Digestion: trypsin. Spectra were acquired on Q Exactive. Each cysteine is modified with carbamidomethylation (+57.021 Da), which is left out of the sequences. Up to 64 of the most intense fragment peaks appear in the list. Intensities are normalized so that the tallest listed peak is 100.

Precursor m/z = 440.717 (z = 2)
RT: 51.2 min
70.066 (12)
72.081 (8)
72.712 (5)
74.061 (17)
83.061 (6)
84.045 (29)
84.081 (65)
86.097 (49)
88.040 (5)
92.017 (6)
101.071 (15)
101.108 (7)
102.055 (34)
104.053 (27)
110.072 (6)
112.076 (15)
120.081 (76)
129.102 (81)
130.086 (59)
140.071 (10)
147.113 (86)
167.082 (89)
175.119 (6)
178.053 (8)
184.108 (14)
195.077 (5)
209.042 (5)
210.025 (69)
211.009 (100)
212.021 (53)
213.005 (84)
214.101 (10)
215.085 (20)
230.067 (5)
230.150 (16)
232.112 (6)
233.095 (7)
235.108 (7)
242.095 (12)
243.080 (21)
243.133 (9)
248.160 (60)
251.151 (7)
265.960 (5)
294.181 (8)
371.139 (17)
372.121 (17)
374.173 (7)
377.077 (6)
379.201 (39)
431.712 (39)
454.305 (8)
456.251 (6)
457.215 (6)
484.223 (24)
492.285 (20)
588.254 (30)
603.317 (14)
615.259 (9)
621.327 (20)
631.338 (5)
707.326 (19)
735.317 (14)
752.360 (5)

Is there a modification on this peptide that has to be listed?
No reportable modification.

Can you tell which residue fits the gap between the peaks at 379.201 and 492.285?
For a gap of 113.084, the match is leucine or isoleucine (L/I), with residue mass 113.084.

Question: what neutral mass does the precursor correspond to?
879.419 Da; that is (m/z − 1.00728) times 2.

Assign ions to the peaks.
74.061 (imm. T) | 84.045 (imm. E-H2O) | 84.081 (imm. K-NH3) | 86.097 (imm. L/I) | 101.071 (a1) | 101.108 (imm. K) | 102.055 (imm. E) | 104.053 (imm. M) | 129.102 (y1-H2O) | 130.086 (y1-NH3) | 147.113 (y1) | 230.150 (y2-H2O) | 232.112 (a2) | 242.095 (b2-H2O) | 243.080 (b2-NH3) | 248.160 (y2) | 371.139 (b3-H2O) | 372.121 (b3-NH3) | 374.173 (internal MEL) | 379.201 (y3) | 431.712 (precursor-H2O++) | 484.223 (b4-H2O) | 492.285 (y4) | 603.317 (y5-H2O) | 615.259 (b5-H2O) | 621.327 (y5)

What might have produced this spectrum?
QMELMTK 99%

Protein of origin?
ATP-binding cassette sub-family F member 1 (Dmel\CG1703, Q9VYW4), residues 312 to 318; number of other genes with the same peptide: 1.

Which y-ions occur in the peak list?
y1, y2, y3, y4 and y5.

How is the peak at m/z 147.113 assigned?
That peak, m/z 147.113, is y1: the last residue (K), charge 1+.

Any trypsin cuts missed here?
The peptide contains none.